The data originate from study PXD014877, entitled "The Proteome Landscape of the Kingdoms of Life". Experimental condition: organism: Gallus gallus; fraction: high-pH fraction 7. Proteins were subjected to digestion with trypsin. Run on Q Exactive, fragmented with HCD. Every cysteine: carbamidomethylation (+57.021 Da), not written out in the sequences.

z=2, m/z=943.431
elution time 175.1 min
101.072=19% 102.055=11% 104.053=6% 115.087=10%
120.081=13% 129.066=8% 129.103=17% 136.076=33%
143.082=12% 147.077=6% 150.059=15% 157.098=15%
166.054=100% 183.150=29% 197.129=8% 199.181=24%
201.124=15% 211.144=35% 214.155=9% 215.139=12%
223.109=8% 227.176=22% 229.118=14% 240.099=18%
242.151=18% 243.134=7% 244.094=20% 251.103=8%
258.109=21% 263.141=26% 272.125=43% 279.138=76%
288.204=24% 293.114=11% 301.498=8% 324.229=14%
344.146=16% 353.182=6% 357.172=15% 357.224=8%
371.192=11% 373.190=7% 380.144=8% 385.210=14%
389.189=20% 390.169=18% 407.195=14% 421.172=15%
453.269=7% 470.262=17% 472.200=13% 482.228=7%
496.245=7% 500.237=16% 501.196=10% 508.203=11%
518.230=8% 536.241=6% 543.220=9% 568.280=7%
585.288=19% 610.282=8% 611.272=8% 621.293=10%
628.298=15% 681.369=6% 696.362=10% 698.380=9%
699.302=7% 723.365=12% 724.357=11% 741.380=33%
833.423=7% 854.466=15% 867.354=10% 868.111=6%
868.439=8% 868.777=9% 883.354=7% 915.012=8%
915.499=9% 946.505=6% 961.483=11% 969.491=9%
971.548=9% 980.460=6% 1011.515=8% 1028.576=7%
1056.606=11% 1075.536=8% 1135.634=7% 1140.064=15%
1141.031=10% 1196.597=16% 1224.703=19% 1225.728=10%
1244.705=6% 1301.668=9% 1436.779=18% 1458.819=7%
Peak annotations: 101.072: Imm-Q, 102.055: Imm-E, 104.053: Imm-M, 129.103: a2, 136.076: Imm-Y, 157.098: b2, 166.054: y1, 215.139: y2-CH4SO, 272.125: b3, 279.138: y2, 344.146: internal-DLD, 353.182: internal-EQL-H2O, 371.192: internal-EQL, 380.144: internal-SYE, 385.210: b4, 389.189: y3-H2O, 390.169: y3-NH3, 407.195: y3, 421.172: internal-YEQ, 470.262: internal-LDQL, 482.228: b5-H2O, 500.237: b5, 508.203: internal-SYEQ, 518.230: y4-H2O, 536.241: y4, 610.282: b6-H2O, 611.272: b6-NH3, 628.298: b6, 699.302: y5, 723.365: b7-H2O, 724.357: b7-NH3, 741.380: b7, 854.466: b8, 969.491: b9
Likeliest peptide: GVDLDQLLDMSYEQLM[Oxidation]
Probability correct: 99%
Elemental formula: C80H128N18O30S2
Share of listed intensity explained: 45%
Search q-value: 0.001